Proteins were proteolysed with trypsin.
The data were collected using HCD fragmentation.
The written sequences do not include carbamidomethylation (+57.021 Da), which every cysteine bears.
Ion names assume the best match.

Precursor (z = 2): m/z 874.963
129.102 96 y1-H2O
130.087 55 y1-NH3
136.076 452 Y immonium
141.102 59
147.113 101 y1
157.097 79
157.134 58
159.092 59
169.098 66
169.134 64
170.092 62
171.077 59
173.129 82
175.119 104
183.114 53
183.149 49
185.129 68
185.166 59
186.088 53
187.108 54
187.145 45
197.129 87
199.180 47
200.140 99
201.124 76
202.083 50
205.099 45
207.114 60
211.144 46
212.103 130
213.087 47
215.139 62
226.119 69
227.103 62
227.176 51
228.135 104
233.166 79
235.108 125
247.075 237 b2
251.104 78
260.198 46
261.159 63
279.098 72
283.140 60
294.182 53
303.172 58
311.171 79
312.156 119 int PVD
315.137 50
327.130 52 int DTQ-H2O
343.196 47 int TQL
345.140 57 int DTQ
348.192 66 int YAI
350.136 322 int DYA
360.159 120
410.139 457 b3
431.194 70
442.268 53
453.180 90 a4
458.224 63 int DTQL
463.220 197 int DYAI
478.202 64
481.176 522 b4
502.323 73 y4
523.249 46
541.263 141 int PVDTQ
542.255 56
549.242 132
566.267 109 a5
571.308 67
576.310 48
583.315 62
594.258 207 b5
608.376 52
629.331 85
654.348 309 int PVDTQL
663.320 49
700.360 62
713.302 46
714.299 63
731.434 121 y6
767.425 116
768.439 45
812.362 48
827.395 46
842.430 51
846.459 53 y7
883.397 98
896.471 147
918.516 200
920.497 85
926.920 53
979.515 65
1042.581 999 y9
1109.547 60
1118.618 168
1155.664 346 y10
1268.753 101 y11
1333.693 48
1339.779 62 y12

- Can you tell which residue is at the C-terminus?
  Lysine, i.e. K.

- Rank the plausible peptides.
  MDYAILPVDTQLIEK
Match probability: 0.98

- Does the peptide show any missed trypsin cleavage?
  Zero.